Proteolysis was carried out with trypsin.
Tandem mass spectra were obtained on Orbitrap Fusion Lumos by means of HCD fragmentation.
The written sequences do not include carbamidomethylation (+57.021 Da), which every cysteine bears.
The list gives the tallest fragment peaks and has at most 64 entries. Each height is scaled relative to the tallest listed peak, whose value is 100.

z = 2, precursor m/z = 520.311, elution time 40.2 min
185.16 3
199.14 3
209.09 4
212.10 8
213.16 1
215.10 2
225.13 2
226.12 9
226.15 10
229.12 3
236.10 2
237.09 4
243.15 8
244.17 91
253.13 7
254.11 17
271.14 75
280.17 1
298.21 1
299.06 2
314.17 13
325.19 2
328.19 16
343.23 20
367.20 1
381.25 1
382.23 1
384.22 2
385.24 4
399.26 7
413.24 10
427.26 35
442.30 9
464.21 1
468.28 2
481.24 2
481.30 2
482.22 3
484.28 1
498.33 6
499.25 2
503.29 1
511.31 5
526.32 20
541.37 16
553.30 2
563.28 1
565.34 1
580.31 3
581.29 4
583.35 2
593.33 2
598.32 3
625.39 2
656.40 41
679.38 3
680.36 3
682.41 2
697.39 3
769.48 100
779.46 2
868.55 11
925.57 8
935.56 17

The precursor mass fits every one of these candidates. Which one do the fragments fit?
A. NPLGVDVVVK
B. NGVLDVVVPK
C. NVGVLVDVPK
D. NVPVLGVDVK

Final answer: B, NGVLDVVVPK.

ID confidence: secure
Annotated peaks:
  185.16 VL-CO internal
  199.14 VV internal
  213.16 VL internal
  215.10 DV internal
  226.15 y2-H2O
  229.12 LD internal
  243.15 a3
  244.17 y2
  253.13 b3-H2O
  254.11 b3-NH3
  271.14 b3
  298.21 VVV internal
  314.17 DVV internal
  328.19 VLD internal
  343.23 y3
  367.20 b4-NH3
  384.22 b4
  385.24 y7²⁺
  413.24 DVVV internal
  427.26 VLDV internal
  442.30 y4
  481.24 b5-H2O
  482.22 b5-NH3
  499.25 b5
  511.31 precursor-H2O²⁺
  541.37 y5
  580.31 b6-H2O
  581.29 b6-NH3
  598.32 b6
  656.40 y6
  679.38 b7-H2O
  680.36 b7-NH3
  697.39 b7
  769.48 y7
  868.55 y8
  925.57 y9